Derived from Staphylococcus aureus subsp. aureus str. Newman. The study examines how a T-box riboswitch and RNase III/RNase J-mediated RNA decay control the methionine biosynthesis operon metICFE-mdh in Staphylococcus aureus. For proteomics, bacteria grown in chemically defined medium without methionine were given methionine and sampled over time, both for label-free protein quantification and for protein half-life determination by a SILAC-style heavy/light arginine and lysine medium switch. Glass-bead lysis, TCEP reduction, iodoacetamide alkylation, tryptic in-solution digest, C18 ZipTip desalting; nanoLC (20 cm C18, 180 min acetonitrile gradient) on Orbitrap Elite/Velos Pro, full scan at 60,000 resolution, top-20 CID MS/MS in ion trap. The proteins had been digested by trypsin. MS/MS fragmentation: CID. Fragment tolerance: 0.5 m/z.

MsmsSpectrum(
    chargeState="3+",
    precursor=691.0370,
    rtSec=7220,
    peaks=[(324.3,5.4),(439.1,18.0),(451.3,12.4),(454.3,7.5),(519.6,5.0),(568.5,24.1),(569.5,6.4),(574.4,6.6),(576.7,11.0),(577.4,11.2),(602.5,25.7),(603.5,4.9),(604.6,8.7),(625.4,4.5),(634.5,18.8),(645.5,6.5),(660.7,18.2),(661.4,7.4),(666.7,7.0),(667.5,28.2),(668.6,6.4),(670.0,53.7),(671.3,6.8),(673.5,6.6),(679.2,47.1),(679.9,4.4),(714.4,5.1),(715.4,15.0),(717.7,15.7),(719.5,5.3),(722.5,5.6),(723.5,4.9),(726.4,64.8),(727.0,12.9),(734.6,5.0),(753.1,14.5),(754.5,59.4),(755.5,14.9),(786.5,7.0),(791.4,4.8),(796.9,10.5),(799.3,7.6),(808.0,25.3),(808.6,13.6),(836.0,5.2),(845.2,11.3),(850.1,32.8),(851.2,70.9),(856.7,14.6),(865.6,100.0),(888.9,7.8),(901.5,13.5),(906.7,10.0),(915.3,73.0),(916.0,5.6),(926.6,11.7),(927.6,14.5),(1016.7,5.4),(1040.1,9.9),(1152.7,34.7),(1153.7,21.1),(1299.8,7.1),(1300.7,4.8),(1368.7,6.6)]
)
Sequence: ELVDYLADK[Label:13C(6)15N(2)]DFSVNVISK[Label:13C(6)15N(2)] - 99%
Modified residues: a heavy SILAC label on K9 and a heavy SILAC label on K18; Elemental formula: C81[13C]12H147N17[15N]4O31; Calculated monoisotopic mass: 2070.0856 Da; Precursor mass error: +1.7 ppm; Explained intensity: 61%; Bond coverage: 13 of 17; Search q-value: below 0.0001; Protein match: Glucose-6-phosphate isomerase (pgi, A6QFH3); Location: 122-139; Species: Staphylococcus aureus; Observed mass: 2070.089 Da; Residues whose order the peaks leave open: E1-L2, V15-K18
Identified fragments: 454.3 y4; 568.5 y5; 667.5 y6; 754.5 y7; 451.3 y8(2+); 1016.7 y9; 1152.7 y10; 634.5 y11(2+); 670.0 y12(2+); 726.4 y13(2+); 808.0 y14(2+); 865.6 y15(2+); 915.3 y16(2+); 625.4 y11-H2O(2+); 717.7 y13-H2O(2+); 856.7 y15-H2O(2+); 324.3 b3-H2O; 715.4 b6-H2O; 786.5 b7-H2O; 1299.8 b11-H2O; 850.1 b15-H2O(2+); 901.5 y8 or b8-H2O; 906.7 b16-H2O(2+) or y16-NH3(2+); 569.5 y5 M+1; 668.6 y6 M+1; 755.5 y7 M+1; 1153.7 y10 M+1